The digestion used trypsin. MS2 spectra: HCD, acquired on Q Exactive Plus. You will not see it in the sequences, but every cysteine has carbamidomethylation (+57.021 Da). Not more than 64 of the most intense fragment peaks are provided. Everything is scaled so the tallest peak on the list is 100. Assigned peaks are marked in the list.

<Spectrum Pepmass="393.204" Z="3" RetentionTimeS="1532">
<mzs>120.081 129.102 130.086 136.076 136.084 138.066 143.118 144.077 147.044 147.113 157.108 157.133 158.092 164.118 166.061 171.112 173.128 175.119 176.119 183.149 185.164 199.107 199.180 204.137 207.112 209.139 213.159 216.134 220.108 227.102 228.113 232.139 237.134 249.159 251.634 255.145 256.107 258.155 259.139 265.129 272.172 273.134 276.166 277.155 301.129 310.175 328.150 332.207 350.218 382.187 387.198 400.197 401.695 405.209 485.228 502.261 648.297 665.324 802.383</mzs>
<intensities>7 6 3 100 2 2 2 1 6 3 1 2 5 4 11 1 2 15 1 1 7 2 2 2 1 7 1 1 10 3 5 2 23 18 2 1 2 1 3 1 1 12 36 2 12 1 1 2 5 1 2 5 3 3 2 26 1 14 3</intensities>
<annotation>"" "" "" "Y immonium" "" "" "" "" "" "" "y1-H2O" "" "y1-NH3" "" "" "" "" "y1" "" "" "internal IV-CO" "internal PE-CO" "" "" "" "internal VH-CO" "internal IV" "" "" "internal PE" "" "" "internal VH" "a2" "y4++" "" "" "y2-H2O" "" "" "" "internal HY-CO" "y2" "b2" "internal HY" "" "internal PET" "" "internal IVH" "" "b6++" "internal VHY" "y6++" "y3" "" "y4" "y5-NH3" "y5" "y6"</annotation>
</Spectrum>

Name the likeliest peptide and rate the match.
YIVHYPETR, secure

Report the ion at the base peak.
Peak m/z 136.076 -> Y immonium: the immonium ion of tyrosine.

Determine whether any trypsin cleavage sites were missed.
None were missed.